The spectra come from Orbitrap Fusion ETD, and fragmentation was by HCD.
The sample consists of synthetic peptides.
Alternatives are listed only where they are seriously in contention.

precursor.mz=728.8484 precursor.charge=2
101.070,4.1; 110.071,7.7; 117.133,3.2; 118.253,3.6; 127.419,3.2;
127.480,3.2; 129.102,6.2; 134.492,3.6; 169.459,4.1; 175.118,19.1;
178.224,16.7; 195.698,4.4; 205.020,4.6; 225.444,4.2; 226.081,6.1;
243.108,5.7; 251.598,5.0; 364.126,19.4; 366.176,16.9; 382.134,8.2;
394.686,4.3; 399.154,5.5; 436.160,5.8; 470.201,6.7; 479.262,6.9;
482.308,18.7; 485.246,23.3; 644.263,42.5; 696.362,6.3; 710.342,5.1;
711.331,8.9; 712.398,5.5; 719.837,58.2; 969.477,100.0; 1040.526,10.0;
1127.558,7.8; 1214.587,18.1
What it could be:
1. QNSSAPC(cam)TEPLPR: 0.99
PTMs: carbamidomethylation on C7; Elemental formula: C59H97N19O22S; Calculated mass: 1455.6776 Da; Bond coverage: 7 of 12; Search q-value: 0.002; Precursor neutral mass: 1455.682 Da; Cleavage: one end was not made by the enzyme; Residues whose order the peaks leave open: Q1-N2, P6-C7, T8-E9, P10-P12
Interpreted peaks: {"175.12": "y1", "482.31": "y4", "712.40": "y6", "969.48": "y8", "485.25": "y8(2+)", "1040.53": "y9", "1127.56": "y10", "1214.59": "y11", "243.11": "b2", "226.08": "b2-NH3", "470.20": "b5-H2O", "101.07": "a1", "719.84": "precursor-H2O(2+)"}